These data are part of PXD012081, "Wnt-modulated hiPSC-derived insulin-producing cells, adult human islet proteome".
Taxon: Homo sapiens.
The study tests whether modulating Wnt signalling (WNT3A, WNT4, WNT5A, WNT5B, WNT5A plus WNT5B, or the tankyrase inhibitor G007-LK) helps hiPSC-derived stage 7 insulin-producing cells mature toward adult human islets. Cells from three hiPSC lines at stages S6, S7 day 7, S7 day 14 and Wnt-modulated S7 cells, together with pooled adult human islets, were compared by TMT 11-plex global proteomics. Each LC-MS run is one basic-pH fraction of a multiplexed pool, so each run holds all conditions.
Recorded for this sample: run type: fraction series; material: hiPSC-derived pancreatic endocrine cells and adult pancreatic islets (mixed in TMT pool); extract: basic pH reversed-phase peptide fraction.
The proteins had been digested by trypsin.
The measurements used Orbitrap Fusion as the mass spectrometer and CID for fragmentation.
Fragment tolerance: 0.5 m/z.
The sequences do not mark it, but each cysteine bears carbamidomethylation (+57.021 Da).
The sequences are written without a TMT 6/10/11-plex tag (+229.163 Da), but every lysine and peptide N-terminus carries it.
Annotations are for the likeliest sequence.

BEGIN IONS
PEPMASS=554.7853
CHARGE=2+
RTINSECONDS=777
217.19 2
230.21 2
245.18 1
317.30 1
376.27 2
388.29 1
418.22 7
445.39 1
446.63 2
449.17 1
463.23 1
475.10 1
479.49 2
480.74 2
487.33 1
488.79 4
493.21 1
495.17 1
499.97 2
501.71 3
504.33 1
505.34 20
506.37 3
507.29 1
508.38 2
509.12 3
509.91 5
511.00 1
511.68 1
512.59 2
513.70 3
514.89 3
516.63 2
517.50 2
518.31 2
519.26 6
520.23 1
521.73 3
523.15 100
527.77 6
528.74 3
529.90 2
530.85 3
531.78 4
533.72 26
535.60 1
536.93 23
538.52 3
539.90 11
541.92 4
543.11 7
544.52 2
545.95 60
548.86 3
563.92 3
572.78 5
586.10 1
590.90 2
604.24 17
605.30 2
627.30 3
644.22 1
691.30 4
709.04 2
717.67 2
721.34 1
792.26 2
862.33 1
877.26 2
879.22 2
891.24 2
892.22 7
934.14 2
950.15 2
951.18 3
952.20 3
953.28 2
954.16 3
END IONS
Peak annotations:
505.34	y4
506.37	y4 iso1
545.95	parent-18^2+
604.24	b4
605.30	b4 iso1
Match: SATDLCGR
Chance of being right: 0.98
Other contenders: -
Molecular formula: C41[13C]4H78N13[15N]O16S
Bond coverage: 1 of 7
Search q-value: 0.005
Taxon: Homo sapiens
Neutral mass: 1107.556 Da